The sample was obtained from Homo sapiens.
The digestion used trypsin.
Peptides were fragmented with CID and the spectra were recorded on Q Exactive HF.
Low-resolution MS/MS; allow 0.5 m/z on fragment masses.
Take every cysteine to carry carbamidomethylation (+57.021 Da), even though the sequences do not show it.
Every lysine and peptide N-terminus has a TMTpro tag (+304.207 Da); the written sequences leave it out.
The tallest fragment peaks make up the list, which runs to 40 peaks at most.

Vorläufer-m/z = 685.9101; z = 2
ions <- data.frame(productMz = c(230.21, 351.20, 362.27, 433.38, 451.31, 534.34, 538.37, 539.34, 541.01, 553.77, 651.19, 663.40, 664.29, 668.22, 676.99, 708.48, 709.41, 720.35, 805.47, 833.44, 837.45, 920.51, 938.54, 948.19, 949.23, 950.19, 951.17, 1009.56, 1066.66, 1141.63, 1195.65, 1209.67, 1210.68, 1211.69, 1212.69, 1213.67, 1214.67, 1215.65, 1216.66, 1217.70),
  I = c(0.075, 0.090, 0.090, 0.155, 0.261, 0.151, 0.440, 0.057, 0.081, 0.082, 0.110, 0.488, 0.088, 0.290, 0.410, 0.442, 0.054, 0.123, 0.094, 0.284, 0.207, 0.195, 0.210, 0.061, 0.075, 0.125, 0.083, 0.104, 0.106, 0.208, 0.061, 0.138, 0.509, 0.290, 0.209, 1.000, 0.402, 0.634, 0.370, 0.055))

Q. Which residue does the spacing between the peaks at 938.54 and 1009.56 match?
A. Subtraction gives 71.02, which matches the residue mass of alanine (A) (71.04).

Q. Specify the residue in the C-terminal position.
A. K = lysine.

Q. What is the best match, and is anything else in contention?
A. GATEGLSK (0.99)

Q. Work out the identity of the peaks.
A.
ion	m/z
y1 +K	451.31
y2 +S	538.37
y4 +GL	708.48
y5 +E	837.45
y6 +T	938.54
y7 +A	1009.56
b1 +G	362.27
b3 +AT	534.34
b4 +E	663.40
b5 +G	720.35
b6 +L	833.44
b7 +S	920.51
a6	805.47
b2 or y1-18	433.38
p-18^2	676.99
y2 iso1	539.34
b4 iso1	664.29
y4 iso1	709.41

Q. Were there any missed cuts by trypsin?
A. It has none.

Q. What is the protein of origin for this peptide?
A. Cleavage and polyadenylation specificity factor subunit 1 (CPSF1, Q10570), residues 1318 to 1325.

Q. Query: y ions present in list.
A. y1, y2, y4, y5, y6 and y7.

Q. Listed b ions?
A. b1, b3, b4, b5, b6 and b7.